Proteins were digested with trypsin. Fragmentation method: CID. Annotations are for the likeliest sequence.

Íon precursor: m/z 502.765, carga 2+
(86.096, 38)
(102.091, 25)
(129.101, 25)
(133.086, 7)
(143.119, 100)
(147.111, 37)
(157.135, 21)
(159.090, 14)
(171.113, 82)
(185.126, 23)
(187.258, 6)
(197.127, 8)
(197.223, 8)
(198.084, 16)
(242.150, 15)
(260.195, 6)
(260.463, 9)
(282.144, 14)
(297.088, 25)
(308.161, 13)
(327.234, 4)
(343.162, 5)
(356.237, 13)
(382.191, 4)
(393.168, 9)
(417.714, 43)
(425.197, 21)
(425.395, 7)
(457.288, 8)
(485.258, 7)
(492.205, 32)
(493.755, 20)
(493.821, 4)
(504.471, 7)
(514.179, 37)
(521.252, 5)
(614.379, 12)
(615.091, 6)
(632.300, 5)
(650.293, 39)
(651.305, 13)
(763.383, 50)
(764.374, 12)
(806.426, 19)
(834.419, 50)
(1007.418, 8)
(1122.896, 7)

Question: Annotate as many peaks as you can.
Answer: y1 147.111 | y5 521.252 | y6 650.293 | y7 763.383 | y7²⁺ 382.191 | y8 834.419 | y8²⁺ 417.714 | b2 171.113 | b3 242.150 | y1-H2O 129.101 | a2 143.119 | precursor-H2O²⁺ 493.755 | immonium L/I 86.096

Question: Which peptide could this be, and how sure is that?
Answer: GLALESTDAK
Estimated confidence: near certain